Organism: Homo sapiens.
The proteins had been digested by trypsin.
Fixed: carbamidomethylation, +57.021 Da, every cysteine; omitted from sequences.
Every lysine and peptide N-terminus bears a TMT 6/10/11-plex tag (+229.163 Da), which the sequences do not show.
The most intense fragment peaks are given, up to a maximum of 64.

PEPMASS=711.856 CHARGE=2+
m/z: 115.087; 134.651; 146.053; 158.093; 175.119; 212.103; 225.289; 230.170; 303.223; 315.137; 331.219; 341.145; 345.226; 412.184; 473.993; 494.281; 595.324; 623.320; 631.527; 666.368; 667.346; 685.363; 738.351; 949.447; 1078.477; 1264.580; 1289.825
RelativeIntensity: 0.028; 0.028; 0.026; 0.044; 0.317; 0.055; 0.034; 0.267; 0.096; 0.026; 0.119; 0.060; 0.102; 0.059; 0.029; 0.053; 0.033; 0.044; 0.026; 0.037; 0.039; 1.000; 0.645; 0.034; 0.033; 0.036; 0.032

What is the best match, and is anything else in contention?
TYEDPNEAVR 99%

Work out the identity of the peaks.
y1-17 at 158.093; y1 at 175.119; internal PN at 212.103; cleaved tag at 230.170; a1 at 303.223; b1 at 331.219; internal PNE at 341.145; y3 at 345.226; internal PNEA at 412.184; b2 at 494.281; a3 at 595.324; b3 at 623.320; y6-18 at 667.346; y6 at 685.363; b4 at 738.351; b6 at 949.447

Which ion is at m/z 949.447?
m/z 949.447 corresponds to b6, i.e. the first 6 residues (TYEDPN), charge 1+.

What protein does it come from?
Ephrin type-B receptor 1 (EPHB1, P54762), residues 599 to 608; number of other genes with the same peptide: 3.

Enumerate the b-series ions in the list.
b1, b2, b3, b4 and b6.

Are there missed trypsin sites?
None present.